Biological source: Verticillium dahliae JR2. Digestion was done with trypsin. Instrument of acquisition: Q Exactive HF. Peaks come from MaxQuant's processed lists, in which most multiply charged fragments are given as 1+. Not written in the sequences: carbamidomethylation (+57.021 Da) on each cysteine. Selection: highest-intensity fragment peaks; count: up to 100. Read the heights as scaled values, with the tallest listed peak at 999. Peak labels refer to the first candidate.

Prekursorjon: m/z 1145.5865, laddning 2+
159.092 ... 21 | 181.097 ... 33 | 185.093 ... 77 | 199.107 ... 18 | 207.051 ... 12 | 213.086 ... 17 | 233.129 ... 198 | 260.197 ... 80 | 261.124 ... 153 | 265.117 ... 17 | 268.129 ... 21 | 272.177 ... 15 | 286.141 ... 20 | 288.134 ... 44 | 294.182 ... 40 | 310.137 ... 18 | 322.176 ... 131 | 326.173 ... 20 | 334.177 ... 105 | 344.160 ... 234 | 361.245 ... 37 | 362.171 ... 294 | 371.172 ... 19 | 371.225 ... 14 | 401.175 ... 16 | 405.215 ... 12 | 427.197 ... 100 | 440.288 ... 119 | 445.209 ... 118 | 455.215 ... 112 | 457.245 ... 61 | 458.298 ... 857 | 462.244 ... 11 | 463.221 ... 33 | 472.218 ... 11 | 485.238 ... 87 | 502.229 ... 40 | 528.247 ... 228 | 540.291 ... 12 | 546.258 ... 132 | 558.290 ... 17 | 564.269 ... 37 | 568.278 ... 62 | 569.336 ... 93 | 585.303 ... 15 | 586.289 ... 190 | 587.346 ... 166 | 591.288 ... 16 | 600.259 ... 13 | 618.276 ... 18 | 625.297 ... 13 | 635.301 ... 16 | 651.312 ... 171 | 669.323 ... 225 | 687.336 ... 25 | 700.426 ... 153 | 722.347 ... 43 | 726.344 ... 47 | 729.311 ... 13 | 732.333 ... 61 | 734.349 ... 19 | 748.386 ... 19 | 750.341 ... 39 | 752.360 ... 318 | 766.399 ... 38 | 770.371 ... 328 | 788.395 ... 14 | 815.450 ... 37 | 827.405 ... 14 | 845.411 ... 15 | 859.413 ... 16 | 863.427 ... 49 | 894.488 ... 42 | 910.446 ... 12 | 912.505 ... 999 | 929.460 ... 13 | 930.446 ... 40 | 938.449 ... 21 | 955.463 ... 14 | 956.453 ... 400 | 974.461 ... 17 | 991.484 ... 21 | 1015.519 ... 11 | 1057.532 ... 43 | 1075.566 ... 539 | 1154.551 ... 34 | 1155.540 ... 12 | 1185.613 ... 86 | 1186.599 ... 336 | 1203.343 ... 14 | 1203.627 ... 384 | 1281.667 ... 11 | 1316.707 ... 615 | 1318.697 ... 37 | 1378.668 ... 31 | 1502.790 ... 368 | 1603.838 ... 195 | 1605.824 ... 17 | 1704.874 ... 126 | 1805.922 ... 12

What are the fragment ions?
260.197 -> y2+ +LK | 361.245 -> y3+ +T | 458.298 -> y4+ +P | 587.346 -> y5+ +E | 700.426 -> y6+ +I | 815.450 -> y7+ +D | 912.505 -> y8+ +P | 1075.566 -> y9+ +Y | 1203.627 -> y10+ +Q | 1316.707 -> y11+ +I | 1502.790 -> y12+ +W | 1603.838 -> y13+ +T | 1704.874 -> y14+ +T | 1805.922 -> y15+ +T | 322.176 -> b3+ +(pyro)-QIP | 485.238 -> b4+ +Y | 586.289 -> b5+ +T | 687.336 -> b6+ +T | 974.461 -> b8+ +TW | 1378.668 -> b11+ +IQY | 440.288 -> y4-H2O+ | 894.488 -> y8-H2O+ | 1185.613 -> y10-H2O+ | 1186.599 -> y10-NH3+ | 568.278 -> b5-H2O+ | 669.323 -> b6-H2O+ | 770.371 -> b7-H2O+ | 956.453 -> b8-H2O+ | 294.182 -> a3+ | 457.245 -> a4+ | 558.290 -> a5+ | 181.097 -> internal PT-H2O | 185.093 -> internal PD-CO | 199.107 -> internal PT | 213.086 -> internal PD | 233.129 -> internal PY-CO | 261.124 -> internal PY | 265.117 -> internal YT | 288.134 -> internal TW | 326.173 -> internal PDI | 344.160 -> internal PYT-H2O | 362.171 -> internal PYT | 405.215 -> internal IQY | 455.215 -> internal PDIE | 463.221 -> internal PYTT | 564.269 -> internal PYTTT | 750.341 -> internal PYTTTW | 159.092 -> imm. W

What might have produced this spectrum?
(pyro)-QIPYTTTWIQYPDIEPTLK (99%)

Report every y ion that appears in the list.
y2, y3, y4, y5, y6, y7, y8, y9, y10, y11, y12, y13, y14 and y15.